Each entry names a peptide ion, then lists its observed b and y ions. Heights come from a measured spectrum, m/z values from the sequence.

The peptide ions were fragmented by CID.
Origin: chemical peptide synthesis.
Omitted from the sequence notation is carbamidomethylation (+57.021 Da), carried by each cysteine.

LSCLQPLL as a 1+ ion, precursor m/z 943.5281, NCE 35
342.239 44 y3+
361.154 99 b3+
470.297 74 y4+
474.238 148 b4+
583.381 12 y5+
602.297 999 b5+
699.349 56 b6+
743.412 44 y6+
812.433 466 b7+
830.444 8 y7+

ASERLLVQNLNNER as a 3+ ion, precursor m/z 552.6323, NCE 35
159.076 4 b2+
175.119 22 y1+
266.627 6 y4++
279.156 3 b5++
288.119 11 b3+
304.162 50 y2+
323.169 50 y5++
335.698 99 b6++
380.191 104 y6++
385.232 259 b7++
418.204 195 y3+
444.220 322 b4+
449.261 486 b8++
493.754 200 y8++
506.283 347 b9++
532.247 999 y4+
557.304 36 b5+
562.825 750 b10++
606.838 14 y10++
619.846 129 b11++
645.331 219 y5+
670.388 351 b6+
676.868 47 b12++
684.889 11 y11++
741.389 95 b13++
749.410 108 y12++
759.374 410 y6+
769.457 357 b7+
887.433 139 y7+
897.515 106 b8+
986.501 44 y8+
1011.558 62 b9+
1099.585 1 y9+
1124.642 7 b10+
1238.685 1 b11+

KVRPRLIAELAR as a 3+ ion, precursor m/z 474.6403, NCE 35
175.119 336 y1+
180.124 18 y3++
192.640 5 b3++
228.171 15 b2+
241.166 6 b4++
246.156 48 y2+
280.164 7 y5++
319.216 300 b5++
336.706 30 y6++
359.240 519 y3+
375.758 96 b6++
384.272 107 b3+
393.248 919 y7++
432.301 362 b7++
467.819 215 b8++
481.325 16 b4+
488.283 211 y4+
519.825 562 y9++
532.340 999 b9++
559.320 599 y5+
588.882 988 b10++
597.875 156 y10++
624.401 978 b11++
637.426 45 b5+
647.409 102 y11++
672.404 223 y6+
750.510 12 b6+
785.488 197 y7+
1038.642 3 y9+
1063.673 3 b9+

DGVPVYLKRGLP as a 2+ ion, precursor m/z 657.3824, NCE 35
229.155 2 y2+
272.124 35 b3+
286.176 2 y3+
342.232 2 y6++
369.177 7 b4+
423.763 24 y7++
442.277 33 y4+
468.245 10 b5+
473.298 49 y8++
514.798 12 b9++
521.824 999 y9++
543.309 8 b10++
570.372 45 y5+
571.358 26 y10++
599.851 470 b11++
599.869 470 y11++
631.309 22 b6+
683.456 44 y6+
744.393 18 b7+
846.520 92 y7+
945.588 34 y8+
1028.589 6 b9+
1042.641 196 y9+
1085.610 7 b10+
1141.709 1 y10+
1198.694 25 b11+
1198.731 25 y11+

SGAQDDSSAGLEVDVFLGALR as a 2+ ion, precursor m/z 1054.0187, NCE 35
344.156 17 b4+
359.240 35 y3+
416.262 208 y4+
459.183 49 b5+
529.346 164 y5+
574.210 66 b6+
616.356 13 y11++
661.242 67 b7+
676.414 613 y6+
680.385 18 y13++
723.901 13 y14++
748.274 59 b8+
767.417 19 y15++
775.482 230 y7+
819.312 129 b9+
876.333 77 b10+
882.444 23 y17++
890.509 556 y8+
946.473 89 y18++
981.992 72 y19++
989.417 684 b11+
989.578 684 y9+
1010.503 70 y20++
1118.460 999 b12+
1118.620 999 y10+
1217.528 193 b13+
1231.704 192 y11+
1288.726 999 y12+
1332.555 153 b14+
1359.763 410 y13+
1431.623 244 b15+
1446.795 289 y14+
1533.827 207 y15+
1578.692 102 b16+
1648.854 143 y16+
1691.776 139 b17+
1748.797 27 b18+
1763.881 110 y17+
1819.834 45 b19+
1932.919 78 b20+